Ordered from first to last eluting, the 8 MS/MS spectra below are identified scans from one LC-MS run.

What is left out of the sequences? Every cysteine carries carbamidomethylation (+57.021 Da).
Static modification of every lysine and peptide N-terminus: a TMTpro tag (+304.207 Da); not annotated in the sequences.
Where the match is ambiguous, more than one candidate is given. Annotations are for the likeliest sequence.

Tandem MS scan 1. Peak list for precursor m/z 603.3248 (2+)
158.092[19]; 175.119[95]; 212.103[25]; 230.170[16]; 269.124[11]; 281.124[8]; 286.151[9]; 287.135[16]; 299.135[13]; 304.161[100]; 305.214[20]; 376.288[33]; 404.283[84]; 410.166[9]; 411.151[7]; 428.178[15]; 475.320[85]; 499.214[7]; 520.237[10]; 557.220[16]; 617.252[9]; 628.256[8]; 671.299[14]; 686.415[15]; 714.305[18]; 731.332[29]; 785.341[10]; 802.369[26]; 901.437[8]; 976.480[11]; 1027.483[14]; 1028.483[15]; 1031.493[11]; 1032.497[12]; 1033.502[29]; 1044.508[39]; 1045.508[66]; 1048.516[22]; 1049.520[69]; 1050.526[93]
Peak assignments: 175.119: y1 +R, 304.161: y2 +E, 520.237: y4 +SE, 731.332: y6 +PN, 802.369: y7 +A, 404.283: b1 +V, 475.320: b2 +A, 686.415: b4 +PN, 158.092: y1-NH3, 286.151: y2-H2O, 287.135: y2-NH3, 617.252: y5-NH3, 714.305: y6-NH3, 785.341: y7-NH3, 376.288: a1, 212.103: internal PN, 281.124: internal PNS-H2O, 299.135: internal PNS, 428.178: internal PNSE, 557.220: internal PNSEE, 305.214: cleaved tag
Potential peptides:
1. VAPNSEER, 0.99
Modified residues: only the fixed ones
Elemental formula: C44[13C]7H85N13[15N]2O18
Monoisotopic mass: 1204.6373 Da
Intensity explained: 59%
Stretches of unproven order: P3-N4, S5-E6

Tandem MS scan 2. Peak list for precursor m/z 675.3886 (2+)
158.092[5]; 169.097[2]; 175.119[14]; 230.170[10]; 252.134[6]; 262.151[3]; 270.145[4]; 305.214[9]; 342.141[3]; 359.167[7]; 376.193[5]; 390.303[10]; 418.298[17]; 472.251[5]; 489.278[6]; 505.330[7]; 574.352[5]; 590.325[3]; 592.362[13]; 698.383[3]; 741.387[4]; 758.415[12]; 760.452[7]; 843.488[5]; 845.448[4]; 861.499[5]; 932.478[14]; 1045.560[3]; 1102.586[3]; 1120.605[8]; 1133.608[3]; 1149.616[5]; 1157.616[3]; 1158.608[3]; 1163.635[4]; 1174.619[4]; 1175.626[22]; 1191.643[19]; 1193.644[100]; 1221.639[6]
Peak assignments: 175.119: y1 +R, 262.151: y2 +S, 376.193: y3 +N, 489.278: y4 +L, 590.325: y5 +T, 758.415: y7 +PA, 845.448: y8 +S, 932.478: y9 +S, 418.298: b1 +L, 505.330: b2 +S, 592.362: b3 +S, 760.452: b5 +PA, 861.499: b6 +T, 158.092: y1-NH3, 359.167: y3-NH3, 472.251: y4-NH3, 741.387: y7-NH3, 574.352: b3-H2O, 843.488: b6-H2O, 390.303: a1, 169.097: internal PA, 252.134: internal PAT-H2O, 270.145: internal PAT, 305.214: cleaved tag
Potential peptides:
1. LSSPATLNSR, 0.99
Modified residues: only the fixed ones
Elemental formula: C51[13C]7H101N15[15N]2O19
Monoisotopic mass: 1348.7635 Da
Intensity explained: 47%
Stretches of unproven order: P4-A5

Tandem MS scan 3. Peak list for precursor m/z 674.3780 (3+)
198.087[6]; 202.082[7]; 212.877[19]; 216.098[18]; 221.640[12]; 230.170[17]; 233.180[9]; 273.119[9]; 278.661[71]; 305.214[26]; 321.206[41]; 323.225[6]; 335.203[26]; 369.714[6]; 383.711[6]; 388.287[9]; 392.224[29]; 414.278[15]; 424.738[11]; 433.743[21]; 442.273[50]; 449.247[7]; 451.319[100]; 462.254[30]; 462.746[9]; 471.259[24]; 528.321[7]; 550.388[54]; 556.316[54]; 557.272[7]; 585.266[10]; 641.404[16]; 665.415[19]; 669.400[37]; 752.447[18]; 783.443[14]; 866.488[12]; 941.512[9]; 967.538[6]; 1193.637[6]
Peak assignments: 451.319: y1 +K, 550.388: y2 +V, 665.415: y3 +D, 752.447: y4 +S, 866.488: y5 +N, 967.538: y6 +T, 442.273: b1 +H, 221.640: b1²⁺, 556.316: b2 +N, 278.661: b2²⁺, 669.400: b3 +I, 335.203: b3²⁺, 783.443: b4 +N, 392.224: b4²⁺, 941.512: b6 +TG, 471.259: b6²⁺, 383.711: b4-NH3²⁺, 462.254: b6-H2O²⁺, 462.746: b6-NH3²⁺, 414.278: a1, 528.321: a2, 641.404: a3, 198.087: internal NT-H2O, 202.082: internal NS, 216.098: internal NT, 273.119: internal NTG, 305.214: cleaved tag
Potential peptides:
1. HNINTGLTNSDVK, 0.99
Modified residues: only the fixed ones
Elemental formula: C74[13C]14H147N21[15N]4O28
Monoisotopic mass: 2020.1198 Da
Intensity explained: 80%
Stretches of unproven order: T5-G6

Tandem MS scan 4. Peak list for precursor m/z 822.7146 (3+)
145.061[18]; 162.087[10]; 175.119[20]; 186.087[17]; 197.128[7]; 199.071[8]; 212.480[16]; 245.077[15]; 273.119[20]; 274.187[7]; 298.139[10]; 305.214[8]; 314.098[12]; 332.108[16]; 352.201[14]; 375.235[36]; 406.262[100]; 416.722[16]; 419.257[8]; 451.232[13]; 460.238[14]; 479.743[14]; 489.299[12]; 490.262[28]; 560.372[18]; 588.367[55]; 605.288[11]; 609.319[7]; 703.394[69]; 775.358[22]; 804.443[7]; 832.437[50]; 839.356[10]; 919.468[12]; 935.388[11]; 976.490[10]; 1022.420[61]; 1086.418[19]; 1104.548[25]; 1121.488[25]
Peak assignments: 175.119: y1 +R, 274.187: y2 +V, 375.235: y3 +T, 490.262: y4 +D, 605.288: y5 +D, 839.356: y7 +SM(+15.99), 1086.418: y9 +SC, 775.358: y7-CH4SO, 935.388: y8-CH4SO, 1022.420: y9-CH4SO, 1121.488: y10-CH4SO, 489.299: b2-CH4SO, 588.367: b3-CH4SO, 703.394: b4-CH4SO, 832.437: b5-CH4SO, 919.468: b6-CH4SO, 976.490: b7-CH4SO, 1104.548: b8-CH4SO, 305.214: cleaved tag
Potential peptides:
1. M(+15.99)TVDESGQLVSCSM(+15.99)DDTVR, 0.90
Modified residues: oxidation on M1 and oxidation on M14
Elemental formula: C91[13C]7H165N25[15N]2O40S3
Monoisotopic mass: 2465.1045 Da
Intensity explained: 58%
Stretches of unproven order: M1-V10, S11-C12, S13-M14

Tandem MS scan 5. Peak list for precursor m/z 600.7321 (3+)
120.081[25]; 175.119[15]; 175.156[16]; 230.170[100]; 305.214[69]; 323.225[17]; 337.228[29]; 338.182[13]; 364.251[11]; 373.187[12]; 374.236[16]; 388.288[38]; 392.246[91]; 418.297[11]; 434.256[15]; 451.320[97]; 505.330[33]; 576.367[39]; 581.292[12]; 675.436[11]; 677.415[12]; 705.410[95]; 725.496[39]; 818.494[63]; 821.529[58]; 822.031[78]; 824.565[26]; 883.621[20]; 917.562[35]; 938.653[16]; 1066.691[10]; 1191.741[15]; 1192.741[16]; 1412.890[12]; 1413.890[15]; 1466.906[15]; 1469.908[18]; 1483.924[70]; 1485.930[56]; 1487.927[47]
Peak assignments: 451.320: y1 +K, 883.621: y2 +K, 392.246: b1 +S, 505.330: b2 +L, 576.367: b3 +A, 705.410: b4 +E, 818.494: b5 +I, 917.562: b6 +V, 675.436: b7²⁺ +K, 364.251: a1, 677.415: a4, 305.214: cleaved tag
Potential peptides:
1. SLAEIVKK, 0.99
Modified residues: only the fixed ones
Elemental formula: C64[13C]21H149N13[15N]6O21
Monoisotopic mass: 1799.1702 Da
Intensity explained: 42%
Stretches of unproven order: none

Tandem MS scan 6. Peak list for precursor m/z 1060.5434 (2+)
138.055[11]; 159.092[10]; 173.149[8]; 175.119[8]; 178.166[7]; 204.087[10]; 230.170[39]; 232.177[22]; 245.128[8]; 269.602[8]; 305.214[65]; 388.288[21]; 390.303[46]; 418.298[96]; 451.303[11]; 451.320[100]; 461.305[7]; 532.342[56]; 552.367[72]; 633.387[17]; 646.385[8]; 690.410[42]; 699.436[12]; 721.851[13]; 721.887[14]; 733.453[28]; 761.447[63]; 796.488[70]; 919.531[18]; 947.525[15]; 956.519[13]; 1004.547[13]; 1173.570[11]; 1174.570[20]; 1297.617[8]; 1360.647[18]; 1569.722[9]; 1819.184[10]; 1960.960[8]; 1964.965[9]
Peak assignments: 451.320: y1 +K, 552.367: y2 +T, 699.436: y3 +F, 796.488: y4 +P, 956.519: y5 +C, 1173.570: y7 +GC, 418.298: b1 +L, 532.342: b2 +N, 633.387: b3 +T, 690.410: b4 +G, 761.447: b5 +A, 947.525: b6 +W, 1004.547: b7 +G, 390.303: a1, 733.453: a5, 919.531: a6, 245.128: internal PF, 159.092: Imm-W, 305.214: cleaved tag
Potential peptides:
1. LNTGAWGCCPFTK, 0.90
Modified residues: only the fixed ones
Elemental formula: C82[13C]14H148N20[15N]4O25S2
Monoisotopic mass: 2119.0840 Da
Intensity explained: 74%
Stretches of unproven order: none

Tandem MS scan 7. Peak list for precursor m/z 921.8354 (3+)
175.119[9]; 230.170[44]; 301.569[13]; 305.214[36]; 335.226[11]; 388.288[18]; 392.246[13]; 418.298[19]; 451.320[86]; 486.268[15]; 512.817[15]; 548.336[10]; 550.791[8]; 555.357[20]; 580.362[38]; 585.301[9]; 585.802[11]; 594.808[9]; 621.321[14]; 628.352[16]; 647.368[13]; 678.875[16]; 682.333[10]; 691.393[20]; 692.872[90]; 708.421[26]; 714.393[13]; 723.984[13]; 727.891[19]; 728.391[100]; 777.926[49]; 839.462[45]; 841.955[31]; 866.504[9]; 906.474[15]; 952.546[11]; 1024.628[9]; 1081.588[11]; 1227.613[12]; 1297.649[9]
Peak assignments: 451.320: y1 +K, 580.362: y2 +E, 708.421: y3 +Q, 839.462: y4 +M, 952.546: y5 +I, 1081.588: y6 +E, 392.246: b1 +S, 1024.628: b4 +KAE, 512.817: b4²⁺, 548.336: b5²⁺ +A, 628.352: b6²⁺ +C, 692.872: b7²⁺ +E, 728.391: b8²⁺ +A, 777.926: b9²⁺ +V, 841.955: b10²⁺ +Q, 906.474: b11²⁺ +E, 691.393: y3-NH3, 305.214: cleaved tag
Potential peptides:
1. SKAEACEAVQEIMQEK, 0.99
Modified residues: only the fixed ones
Elemental formula: C99[13C]21H202N24[15N]6O38S2
Monoisotopic mass: 2762.4764 Da
Intensity explained: 67%
Stretches of unproven order: K2-E4

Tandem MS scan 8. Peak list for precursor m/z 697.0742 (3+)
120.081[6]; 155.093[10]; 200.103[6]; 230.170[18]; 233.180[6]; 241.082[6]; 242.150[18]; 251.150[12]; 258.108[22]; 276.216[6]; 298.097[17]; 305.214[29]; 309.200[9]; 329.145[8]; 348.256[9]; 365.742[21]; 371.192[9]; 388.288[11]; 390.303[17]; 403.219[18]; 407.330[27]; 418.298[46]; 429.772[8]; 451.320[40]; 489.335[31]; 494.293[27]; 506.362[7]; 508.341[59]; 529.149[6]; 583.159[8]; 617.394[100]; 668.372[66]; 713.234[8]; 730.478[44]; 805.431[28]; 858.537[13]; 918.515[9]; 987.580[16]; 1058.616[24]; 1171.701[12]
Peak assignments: 451.320: y1 +K, 508.341: y2 +G, 668.372: y3 +C, 805.431: y4 +H, 403.219: y4²⁺, 918.515: y5 +L, 418.298: b1 +I, 489.335: b2 +A, 617.394: b3 +Q, 730.478: b4 +L, 858.537: b5 +Q, 987.580: b6 +E, 1058.616: b7 +A, 1171.701: b8 +L, 390.303: a1, 200.103: internal AQ, 242.150: internal QL, 251.150: internal LH, 258.108: internal QE, 298.097: internal HC, 329.145: internal QEA, 371.192: internal LQE, 305.214: cleaved tag
Potential peptides:
1. IAQLQEALLHCGK, 0.99
Modified residues: only the fixed ones
Elemental formula: C80[13C]14H159N21[15N]4O25S
Monoisotopic mass: 2088.2011 Da
Intensity explained: 77%
Stretches of unproven order: none

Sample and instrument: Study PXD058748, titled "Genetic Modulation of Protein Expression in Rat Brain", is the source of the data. Source species: Rattus norvegicus. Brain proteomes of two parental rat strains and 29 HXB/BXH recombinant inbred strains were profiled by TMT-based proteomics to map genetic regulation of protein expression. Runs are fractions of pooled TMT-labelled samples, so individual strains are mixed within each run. Sample conditions: material: whole brain. The enzyme used for digestion was trypsin. Instrument: Orbitrap Fusion; fragmentation: HCD.